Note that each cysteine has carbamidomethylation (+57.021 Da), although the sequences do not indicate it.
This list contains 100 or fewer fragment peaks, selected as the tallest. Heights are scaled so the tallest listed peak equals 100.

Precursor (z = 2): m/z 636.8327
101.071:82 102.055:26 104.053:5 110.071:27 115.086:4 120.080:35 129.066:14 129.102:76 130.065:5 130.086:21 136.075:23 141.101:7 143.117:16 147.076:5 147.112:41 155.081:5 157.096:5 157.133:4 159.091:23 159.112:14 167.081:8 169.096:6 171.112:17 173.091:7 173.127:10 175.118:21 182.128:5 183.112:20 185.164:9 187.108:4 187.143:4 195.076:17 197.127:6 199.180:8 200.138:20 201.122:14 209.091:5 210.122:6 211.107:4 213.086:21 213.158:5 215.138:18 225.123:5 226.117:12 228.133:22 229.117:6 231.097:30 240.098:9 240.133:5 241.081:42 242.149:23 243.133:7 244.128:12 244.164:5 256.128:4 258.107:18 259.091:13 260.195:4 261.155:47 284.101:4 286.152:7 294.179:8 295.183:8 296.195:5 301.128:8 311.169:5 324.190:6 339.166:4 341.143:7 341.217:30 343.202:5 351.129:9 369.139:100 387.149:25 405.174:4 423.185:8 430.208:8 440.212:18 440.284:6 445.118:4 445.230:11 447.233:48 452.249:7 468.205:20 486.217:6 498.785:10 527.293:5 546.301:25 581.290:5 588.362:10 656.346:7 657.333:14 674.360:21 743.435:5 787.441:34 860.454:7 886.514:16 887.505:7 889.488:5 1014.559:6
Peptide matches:
1. EEQVIQVWNK (99%)
Modified residues: none
Calculated monoisotopic mass: 1271.6510 Da
Precursor mass error: -0.1 ppm
Share of listed intensity explained: 52%
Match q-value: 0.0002
Species: Homo sapiens
Neutral mass: 1271.651 Da
Interpreted peaks: 101.07 is imm. Q, 102.06 is a1, 129.10 is y1-H2O, 130.09 is y1-NH3, 147.11 is y1, 159.09 is imm. W, 231.10 is a2, 241.08 is b2-H2O, 244.13 is y2-NH3, 259.09 is b2, 261.16 is y2, 341.22 is internal-QVI, 369.14 is b3-H2O, 387.15 is b3, 430.21 is y3-NH3, 440.28 is internal-VIQV, 447.23 is y3, 468.21 is b4-H2O, 486.22 is b4, 527.29 is internal-IQVW, 546.30 is y4, 581.29 is b5-H2O, 657.33 is y5-NH3, 674.36 is y5, 787.44 is y6, 886.51 is y7, 1014.56 is y8

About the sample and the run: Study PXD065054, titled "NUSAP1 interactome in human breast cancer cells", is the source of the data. The sample was sourced from Homo sapiens. Anti-Flag magnetic bead IP from NETN lysate of MDA-MB-231 Flag-NUSAP1 cells (MG132 10 µM, 6 h); SDS-PAGE, in-gel trypsin digestion; nanoLC (EASY-nLC 1000) coupled to Q Exactive Plus; Proteome Discoverer. Conditions of this sample: strain: MDA-MB-231; material: cell lysate; genotype: stable Flag-NUSAP1 expression; health: triple-negative breast cancer; treatment: MG132; dose: 10 µM; time: 6 h; extract: anti-Flag immunoprecipitation. Proteins were proteolysed with trypsin. Fragmentation was done with HCD.